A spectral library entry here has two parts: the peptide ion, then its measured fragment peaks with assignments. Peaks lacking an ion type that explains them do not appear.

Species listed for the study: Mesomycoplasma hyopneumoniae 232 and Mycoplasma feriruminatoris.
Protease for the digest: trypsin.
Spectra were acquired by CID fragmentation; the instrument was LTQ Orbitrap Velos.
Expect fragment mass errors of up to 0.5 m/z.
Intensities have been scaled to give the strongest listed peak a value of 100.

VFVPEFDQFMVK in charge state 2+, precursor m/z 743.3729
m/z 219.1 | relInt 5 | annotation a2
m/z 247.1 | relInt 13 | annotation b2
m/z 346.2 | relInt 9 | annotation b3
m/z 524.4 | relInt 2 | annotation y4
m/z 571.0 | relInt 100 | annotation y9^2
m/z 620.5 | relInt 37 | annotation y10^2
m/z 652.5 | relInt 3 | annotation y5
m/z 767.5 | relInt 3 | annotation y6
m/z 768.5 | relInt 1 | annotation y6 13C
m/z 914.5 | relInt 9 | annotation y7
m/z 915.5 | relInt 4 | annotation y7 13C
m/z 962.6 | relInt 1 | annotation b8
m/z 1043.6 | relInt 3 | annotation y8
m/z 1044.6 | relInt 1 | annotation y8 13C
m/z 1140.6 | relInt 72 | annotation y9
m/z 1141.6 | relInt 39 | annotation y9 13C
m/z 1239.7 | relInt 4 | annotation y10
m/z 1339.8 | relInt 2 | annotation b11
m/z 1340.8 | relInt 1 | annotation b11 13C
Conf.: 99%

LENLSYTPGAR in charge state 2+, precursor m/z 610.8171
m/z 215.2 | relInt 4 | annotation a2
m/z 228.1 | relInt 3 | annotation y2-H2O
m/z 243.2 | relInt 9 | annotation b2
m/z 339.2 | relInt 2 | annotation b3-H2O
m/z 357.2 | relInt 22 | annotation b3
m/z 358.2 | relInt 3 | annotation b3 13C
m/z 400.3 | relInt 40 | annotation y4
m/z 401.3 | relInt 6 | annotation y4 13C
m/z 442.3 | relInt 17 | annotation a4
m/z 453.3 | relInt 2 | annotation b4-NH3
m/z 470.3 | relInt 17 | annotation b4
m/z 471.4 | relInt 3 | annotation b4 13C
m/z 481.0 | relInt 11 | annotation y9-H2O^2
m/z 489.9 | relInt 5 | annotation y9^2
m/z 501.3 | relInt 43 | annotation y5
m/z 502.4 | relInt 8 | annotation y5 13C
m/z 529.4 | relInt 2 | annotation a5
m/z 539.5 | relInt 5 | annotation b5-H2O
m/z 540.3 | relInt 6 | annotation b5-NH3
m/z 554.4 | relInt 3 | annotation y10^2
m/z 557.4 | relInt 14 | annotation b5
m/z 558.4 | relInt 3 | annotation b5 13C
m/z 646.4 | relInt 3 | annotation y6-H2O
m/z 664.4 | relInt 56 | annotation y6
m/z 665.4 | relInt 19 | annotation y6 13C
m/z 702.5 | relInt 10 | annotation b6-H2O
m/z 703.4 | relInt 11 | annotation b6-NH3
m/z 720.4 | relInt 8 | annotation b6
m/z 721.5 | relInt 2 | annotation b6 13C
m/z 733.5 | relInt 6 | annotation y7-H2O
m/z 751.4 | relInt 100 | annotation y7
m/z 752.5 | relInt 30 | annotation y7 13C
m/z 803.4 | relInt 6 | annotation b7-H2O
m/z 804.4 | relInt 7 | annotation b7-NH3
m/z 821.5 | relInt 9 | annotation b7
m/z 822.6 | relInt 2 | annotation b7 13C
m/z 864.5 | relInt 13 | annotation y8
m/z 865.5 | relInt 4 | annotation y8 13C
m/z 960.6 | relInt 3 | annotation y9-H2O
m/z 978.6 | relInt 23 | annotation y9
m/z 979.6 | relInt 8 | annotation y9 13C
Conf.: 99%

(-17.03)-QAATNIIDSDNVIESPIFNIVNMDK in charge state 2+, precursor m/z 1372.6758
m/z 507.2 | relInt 9 | annotation y4
m/z 582.3 | relInt 6 | annotation b6
m/z 695.4 | relInt 6 | annotation b7
m/z 833.5 | relInt 5 | annotation y7
m/z 980.6 | relInt 15 | annotation y8
m/z 1139.0 | relInt 11 | annotation y20^2
m/z 1190.9 | relInt 55 | annotation y10
m/z 1191.8 | relInt 52 | annotation y10 13C
m/z 1225.7 | relInt 100 | annotation b12
m/z 1226.7 | relInt 52 | annotation b12 13C
m/z 1277.8 | relInt 50 | annotation y11
m/z 1278.8 | relInt 46 | annotation y11 13C
m/z 1320.7 | relInt 7 | annotation b13-H2O
m/z 1321.8 | relInt 12 | annotation b13-NH3
m/z 1407.0 | relInt 52 | annotation y12
m/z 1407.9 | relInt 23 | annotation y12 13C
m/z 1449.7 | relInt 5 | annotation b14-H2O
m/z 1468.0 | relInt 33 | annotation b14
m/z 1468.9 | relInt 11 | annotation b14 13C
m/z 1502.9 | relInt 5 | annotation y13-NH3
m/z 1519.9 | relInt 90 | annotation y13
m/z 1520.9 | relInt 72 | annotation y13 13C
m/z 1554.8 | relInt 15 | annotation b15
m/z 1555.9 | relInt 17 | annotation b15 13C
Conf.: 99%